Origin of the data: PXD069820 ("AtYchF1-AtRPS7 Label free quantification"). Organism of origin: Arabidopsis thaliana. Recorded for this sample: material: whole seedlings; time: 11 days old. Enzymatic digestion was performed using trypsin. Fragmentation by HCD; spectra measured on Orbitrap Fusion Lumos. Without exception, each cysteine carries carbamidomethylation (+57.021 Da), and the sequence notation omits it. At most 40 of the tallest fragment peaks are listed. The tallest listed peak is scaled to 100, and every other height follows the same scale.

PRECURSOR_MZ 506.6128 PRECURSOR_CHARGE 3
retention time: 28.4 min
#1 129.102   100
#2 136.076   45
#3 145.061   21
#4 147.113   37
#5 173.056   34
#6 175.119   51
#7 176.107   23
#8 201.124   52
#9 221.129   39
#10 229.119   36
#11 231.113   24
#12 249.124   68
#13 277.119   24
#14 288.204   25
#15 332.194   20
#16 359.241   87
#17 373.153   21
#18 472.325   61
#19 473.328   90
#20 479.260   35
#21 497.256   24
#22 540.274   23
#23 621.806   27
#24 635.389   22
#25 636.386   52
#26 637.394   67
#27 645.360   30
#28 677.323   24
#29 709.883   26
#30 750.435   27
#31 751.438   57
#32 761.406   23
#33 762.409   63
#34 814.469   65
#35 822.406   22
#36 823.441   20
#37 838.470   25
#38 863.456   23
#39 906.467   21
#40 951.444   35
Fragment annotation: 147.113 y1 +K, 814.469 y8, 645.360 y12++, 709.883 y13++ +E, 229.119 b2 +VE, 129.102 y1-H2O, 201.124 a2
Proposed peptide: VEEAFKPSAELAVK, 90%
Elemental formula: C69H112N16O22; Theoretical neutral mass: 1516.8137 Da; Error: +1.9 ppm; Explained intensity: 22%; Backbone bonds with an ion: 4 of 13; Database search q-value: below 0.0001